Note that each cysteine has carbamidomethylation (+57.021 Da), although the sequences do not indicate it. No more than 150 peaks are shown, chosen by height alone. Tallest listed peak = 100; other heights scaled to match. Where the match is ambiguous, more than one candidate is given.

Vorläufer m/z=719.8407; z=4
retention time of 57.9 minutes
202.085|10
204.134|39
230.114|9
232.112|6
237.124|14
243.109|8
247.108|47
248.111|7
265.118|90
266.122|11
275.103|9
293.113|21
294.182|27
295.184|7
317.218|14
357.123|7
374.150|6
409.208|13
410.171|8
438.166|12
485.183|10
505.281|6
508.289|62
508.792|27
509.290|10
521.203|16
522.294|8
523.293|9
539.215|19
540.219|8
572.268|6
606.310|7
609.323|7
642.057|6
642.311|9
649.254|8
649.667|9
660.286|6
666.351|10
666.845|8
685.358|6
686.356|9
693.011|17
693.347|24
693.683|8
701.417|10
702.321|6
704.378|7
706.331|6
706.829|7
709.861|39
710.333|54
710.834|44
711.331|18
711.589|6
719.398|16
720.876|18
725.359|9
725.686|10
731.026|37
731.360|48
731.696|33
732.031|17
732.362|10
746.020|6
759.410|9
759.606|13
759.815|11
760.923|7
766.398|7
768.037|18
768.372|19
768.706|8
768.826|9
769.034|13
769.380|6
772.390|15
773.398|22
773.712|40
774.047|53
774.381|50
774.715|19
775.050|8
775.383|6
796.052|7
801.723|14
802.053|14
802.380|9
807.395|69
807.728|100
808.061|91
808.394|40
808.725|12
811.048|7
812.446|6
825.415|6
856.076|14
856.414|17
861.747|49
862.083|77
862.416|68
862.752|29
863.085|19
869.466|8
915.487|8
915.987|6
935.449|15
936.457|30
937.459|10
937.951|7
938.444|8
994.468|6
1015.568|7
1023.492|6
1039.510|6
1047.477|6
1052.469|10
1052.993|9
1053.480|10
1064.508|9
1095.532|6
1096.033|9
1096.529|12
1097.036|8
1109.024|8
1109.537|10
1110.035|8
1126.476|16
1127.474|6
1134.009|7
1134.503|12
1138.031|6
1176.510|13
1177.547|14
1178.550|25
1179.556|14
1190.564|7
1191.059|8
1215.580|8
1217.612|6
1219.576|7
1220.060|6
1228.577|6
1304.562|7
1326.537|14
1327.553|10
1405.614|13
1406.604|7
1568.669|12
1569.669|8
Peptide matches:
* EYYTQNMEREISNSDGTRPVGMLGK via the M+1 peak	fairly high, 90%
Molecular formula: C120H191N35O43S2 | Calculated mass: 2874.3276 Da | Matched intensity: 53% | Cleavages seen: 12 of 24 | Source protein: Pre-mRNA-splicing factor RBM22 (RBM22, Q9NW64) | Protein positions: 115-139 | Species: Homo sapiens | Neutral mass: 2875.334 Da (M+1 peak) | Order not shown by the fragments: E1-Y2, M7-E10, S12-N13, S14-D15, G16-V20, G21-M22, G24-K25
Annotation:
| m/z | ion |
|---|---|
| 204.134 | y2 |
| 230.114 | TQ internal |
| 243.109 | QN internal |
| 265.118 | a2 |
| 266.122 | a2+i |
| 275.103 | b2-H2O |
| 293.113 | b2 |
| 317.218 | y3 |
| 374.150 | QNM internal |
| 438.166 | b3-H2O |
| 505.281 | y5 |
| 508.289 | y10^2 |
| 508.792 | y10^2+i |
| 509.290 | y10^2+2i |
| 539.215 | b4-H2O |
| 540.219 | b4-H2O+i |
| 609.323 | y12^2 |
| 693.011 | y19^3 |
| 693.347 | y19^3+i |
| 693.683 | y19^3+2i |
| 709.861 | y14^2 |
| 731.026 | y20^3 |
| 731.360 | y20^3+i |
| 731.696 | y20^3+2i |
| 732.031 | y20^3+3i |
| 766.398 | y15^2 |
| 773.712 | y21^3 |
| 774.047 | y21^3+i |
| 774.381 | y21^3+2i |
| 774.715 | y21^3+3i |
| 807.395 | y22^3 |
| 807.728 | y22^3+i |
| 808.061 | y22^3+2i |
| 808.394 | y22^3+3i |
| 861.747 | y23^3 |
| 862.083 | y23^3+i |
| 862.416 | y23^3+2i |
| 862.752 | y23^3+3i |
| 1015.568 | y10 |
| 1096.033 | y20^2 |
| 1096.529 | y20^2+i |
| 1097.036 | y20^2+2i |
| 1326.537 | b10-H2O |

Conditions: Sampled organism(s): Homo sapiens. Conditions of this sample: strain: U2OS; treatment: untreated; time: 0 h; extract: His10-SUMO-2 conjugate purification (denaturing). Protein cleavage by trypsin. Which fragmentation method? HCD.